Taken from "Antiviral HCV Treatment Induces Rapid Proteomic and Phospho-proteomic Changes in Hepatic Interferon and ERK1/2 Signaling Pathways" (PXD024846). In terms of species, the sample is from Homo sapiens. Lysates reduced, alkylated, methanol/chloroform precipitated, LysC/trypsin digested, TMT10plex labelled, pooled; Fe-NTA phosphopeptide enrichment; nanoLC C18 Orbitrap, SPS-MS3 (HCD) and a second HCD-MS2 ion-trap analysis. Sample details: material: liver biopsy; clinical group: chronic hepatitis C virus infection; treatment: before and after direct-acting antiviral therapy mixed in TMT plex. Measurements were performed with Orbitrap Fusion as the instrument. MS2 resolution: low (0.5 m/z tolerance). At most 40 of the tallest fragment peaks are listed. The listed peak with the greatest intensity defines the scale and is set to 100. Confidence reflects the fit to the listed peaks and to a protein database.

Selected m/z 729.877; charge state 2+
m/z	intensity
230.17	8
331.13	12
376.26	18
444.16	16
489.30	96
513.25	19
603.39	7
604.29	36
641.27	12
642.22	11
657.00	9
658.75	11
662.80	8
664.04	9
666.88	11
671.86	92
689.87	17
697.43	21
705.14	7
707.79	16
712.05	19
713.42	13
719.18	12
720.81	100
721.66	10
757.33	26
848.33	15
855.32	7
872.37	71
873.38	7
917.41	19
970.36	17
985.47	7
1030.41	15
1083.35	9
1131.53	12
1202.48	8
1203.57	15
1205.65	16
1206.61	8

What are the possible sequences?
  (+229.16)-TLS(+79.97)EDDLK(+229.16): secure

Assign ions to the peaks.
mz,ion
376.26,y1+
489.30,y2+
604.29,y3+
719.18,y4+
848.33,y5+
331.13,b1+
444.16,b2+
855.32,b5+
970.36,b6+
1083.35,b7+
917.41,y6-H3PO4+
1030.41,y7-H3PO4+
513.25,b3-H3PO4+
757.33,b5-H3PO4+
872.37,b6-H3PO4+
985.47,b7-H3PO4+
720.81,p-H2O++
873.38,b6-H3PO4+ isotope